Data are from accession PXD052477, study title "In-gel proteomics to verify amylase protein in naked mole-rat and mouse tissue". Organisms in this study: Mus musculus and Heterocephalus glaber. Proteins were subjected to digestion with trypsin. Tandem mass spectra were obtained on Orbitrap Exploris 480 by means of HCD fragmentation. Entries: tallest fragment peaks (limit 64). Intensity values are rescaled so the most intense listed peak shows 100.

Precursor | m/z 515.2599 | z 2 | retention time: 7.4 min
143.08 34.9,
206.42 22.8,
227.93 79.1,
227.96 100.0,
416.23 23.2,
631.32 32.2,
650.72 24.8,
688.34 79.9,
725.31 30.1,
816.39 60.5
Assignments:
631.32	y6
688.34	y7 +G
816.39	y9 +GA
143.08	b2 +AA
Proposed sequence: AAAGAGPGQSSR (fairly confident, 90%)
Modified residues: none
Calculated mass: 1028.4999 Da
Mass error: +5.2 ppm
Backbone bonds with an ion: 4 of 11
Protein: Proline-rich protein 36 (Prr36, A0AAX6RUC3)
Measured neutral mass: 1028.505 Da